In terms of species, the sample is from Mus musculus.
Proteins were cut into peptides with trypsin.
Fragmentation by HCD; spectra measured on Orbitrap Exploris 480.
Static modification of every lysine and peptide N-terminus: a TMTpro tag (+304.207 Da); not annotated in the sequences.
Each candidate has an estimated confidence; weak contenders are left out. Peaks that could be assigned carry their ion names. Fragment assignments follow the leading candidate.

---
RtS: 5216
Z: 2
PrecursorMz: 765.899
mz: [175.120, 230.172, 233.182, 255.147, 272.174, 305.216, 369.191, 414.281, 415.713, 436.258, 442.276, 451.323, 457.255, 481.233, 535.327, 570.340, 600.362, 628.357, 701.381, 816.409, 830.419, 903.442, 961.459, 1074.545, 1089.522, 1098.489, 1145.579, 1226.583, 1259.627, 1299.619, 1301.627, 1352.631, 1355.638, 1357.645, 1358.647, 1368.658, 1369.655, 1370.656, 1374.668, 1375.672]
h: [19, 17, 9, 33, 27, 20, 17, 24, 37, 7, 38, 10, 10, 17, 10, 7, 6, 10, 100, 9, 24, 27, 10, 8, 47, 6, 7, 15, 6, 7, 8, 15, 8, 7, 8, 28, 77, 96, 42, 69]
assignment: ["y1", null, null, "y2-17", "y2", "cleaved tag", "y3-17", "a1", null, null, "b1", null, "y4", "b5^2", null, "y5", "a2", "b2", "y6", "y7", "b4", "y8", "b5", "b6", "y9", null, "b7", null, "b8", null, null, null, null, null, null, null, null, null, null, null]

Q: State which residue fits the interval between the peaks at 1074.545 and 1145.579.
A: Between the peaks lies a gap of 71.034, matching alanine (A), for which the residue mass is 71.037.

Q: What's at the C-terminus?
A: Residue: arginine (R).

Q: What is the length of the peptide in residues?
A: The peptide is 10 residues long.

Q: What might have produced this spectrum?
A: HWSDMLANPR 99%

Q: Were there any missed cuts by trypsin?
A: No missed cleavages.

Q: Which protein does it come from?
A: Synaptotagmin-1 (Syt1, P46096), residues 389 to 398 (other genes whose proteins hold it: 1).